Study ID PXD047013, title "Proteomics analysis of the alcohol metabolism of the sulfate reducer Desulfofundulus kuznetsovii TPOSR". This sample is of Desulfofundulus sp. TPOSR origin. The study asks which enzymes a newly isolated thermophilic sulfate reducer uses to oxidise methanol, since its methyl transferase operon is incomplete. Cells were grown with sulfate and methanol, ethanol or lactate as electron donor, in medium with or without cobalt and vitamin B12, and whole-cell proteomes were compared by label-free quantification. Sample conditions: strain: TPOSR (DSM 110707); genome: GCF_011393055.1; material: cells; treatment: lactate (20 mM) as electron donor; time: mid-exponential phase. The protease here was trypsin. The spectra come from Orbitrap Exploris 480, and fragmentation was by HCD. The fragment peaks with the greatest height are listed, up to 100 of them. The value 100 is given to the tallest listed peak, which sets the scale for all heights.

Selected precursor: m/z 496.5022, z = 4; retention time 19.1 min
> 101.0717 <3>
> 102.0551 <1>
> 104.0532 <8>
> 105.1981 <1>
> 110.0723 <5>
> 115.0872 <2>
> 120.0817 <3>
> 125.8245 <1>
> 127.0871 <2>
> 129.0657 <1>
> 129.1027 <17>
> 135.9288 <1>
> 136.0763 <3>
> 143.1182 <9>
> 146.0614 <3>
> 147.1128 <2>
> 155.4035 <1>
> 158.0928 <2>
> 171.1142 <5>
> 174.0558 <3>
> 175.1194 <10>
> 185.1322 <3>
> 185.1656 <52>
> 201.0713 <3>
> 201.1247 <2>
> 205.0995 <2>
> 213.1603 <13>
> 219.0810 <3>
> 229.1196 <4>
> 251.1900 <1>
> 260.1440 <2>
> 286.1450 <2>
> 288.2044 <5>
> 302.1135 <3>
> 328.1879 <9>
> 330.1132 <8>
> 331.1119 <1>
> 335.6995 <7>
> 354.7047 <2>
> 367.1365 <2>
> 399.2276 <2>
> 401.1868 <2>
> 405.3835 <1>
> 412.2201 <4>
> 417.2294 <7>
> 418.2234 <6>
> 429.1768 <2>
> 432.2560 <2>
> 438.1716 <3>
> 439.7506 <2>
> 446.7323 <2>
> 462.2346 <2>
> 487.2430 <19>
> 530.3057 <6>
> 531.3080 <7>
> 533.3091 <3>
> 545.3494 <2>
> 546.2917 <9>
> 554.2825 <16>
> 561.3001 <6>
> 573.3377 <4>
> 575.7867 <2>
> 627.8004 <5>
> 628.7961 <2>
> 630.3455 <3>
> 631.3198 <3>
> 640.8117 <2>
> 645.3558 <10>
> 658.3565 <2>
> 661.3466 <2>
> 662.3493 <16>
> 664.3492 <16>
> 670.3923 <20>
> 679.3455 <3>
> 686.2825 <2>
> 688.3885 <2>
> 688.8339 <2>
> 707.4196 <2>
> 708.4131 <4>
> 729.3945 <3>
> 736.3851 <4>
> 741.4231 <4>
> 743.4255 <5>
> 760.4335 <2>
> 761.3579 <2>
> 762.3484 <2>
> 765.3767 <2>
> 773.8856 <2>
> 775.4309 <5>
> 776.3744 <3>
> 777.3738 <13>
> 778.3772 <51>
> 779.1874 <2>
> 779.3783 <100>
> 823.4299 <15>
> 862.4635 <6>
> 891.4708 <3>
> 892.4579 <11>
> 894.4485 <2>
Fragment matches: y1 +R (175.1194), y5 (573.3377), y6 +P (670.3923), y6++ (335.6995), y7 +A (741.4231), y8++ +H (439.7506), y11++ +GGD (554.2825), y12++ +M[Oxidation] (627.8004), b2 +MK (260.1440), b6 (658.3565), b7 +A (729.3945), y1-NH3 (158.0928), y15-H2O++ (761.3579), imm(E) (102.0551), imm(M) (104.0532), imm(H) (110.0723)
Putative peptide: MKIAVDAM[Oxidation]GGDHAPGEIVR
Reliability: 0.90
Lower-ranked matches: none close
PTMs: oxidation on M8 | Molecular formula: C83H139N25O27S2 | Theoretical neutral mass: 1981.9714 Da | Precursor error: +4.2 ppm | Backbone bonds with an ion: 9 of 18 | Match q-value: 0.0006 | From protein: Phosphate acyltransferase (plsX, A0A1M6ELE4) | Protein positions: 1-19 | Observed mass: 1981.980 Da